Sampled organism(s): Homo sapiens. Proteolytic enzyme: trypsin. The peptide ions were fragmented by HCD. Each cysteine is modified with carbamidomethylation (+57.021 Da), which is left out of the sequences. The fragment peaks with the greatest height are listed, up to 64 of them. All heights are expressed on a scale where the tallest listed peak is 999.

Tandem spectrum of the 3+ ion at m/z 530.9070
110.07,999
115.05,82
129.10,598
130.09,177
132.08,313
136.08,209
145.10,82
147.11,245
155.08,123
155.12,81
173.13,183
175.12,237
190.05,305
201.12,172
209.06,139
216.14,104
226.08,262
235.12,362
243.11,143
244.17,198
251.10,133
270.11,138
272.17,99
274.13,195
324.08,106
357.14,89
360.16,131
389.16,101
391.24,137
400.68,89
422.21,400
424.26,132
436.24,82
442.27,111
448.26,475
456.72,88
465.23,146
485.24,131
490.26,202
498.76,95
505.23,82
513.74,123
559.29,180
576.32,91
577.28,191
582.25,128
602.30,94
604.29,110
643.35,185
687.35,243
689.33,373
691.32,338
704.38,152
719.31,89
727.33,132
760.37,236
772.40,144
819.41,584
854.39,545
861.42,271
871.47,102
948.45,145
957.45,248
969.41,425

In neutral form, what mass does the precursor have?
1589.699 Da = 3 × (m/z − 1.00728).

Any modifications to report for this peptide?
Yes, it carries deamidation on N7.

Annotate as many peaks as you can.
110.07: immonium H | 136.08: immonium Y | 175.12: y(1) | 235.12: b(2) | 270.11: internal PGD | 274.13: b(3)-H2O | 357.14: internal PGDS | 360.16: b(7)-H2O²⁺ | 389.16: b(4)-H2O | 485.24: internal PGDSK | 577.28: y(4) | 604.29: b(6)-H2O | 691.32: y(5) | 719.31: b(7)-H2O | 727.33: y(12)²⁺ | 854.39: y(6) | 969.41: y(7)

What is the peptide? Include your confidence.
HPGDSKN(deam)YNECIR
Match confidence: 99%

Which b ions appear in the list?
b2.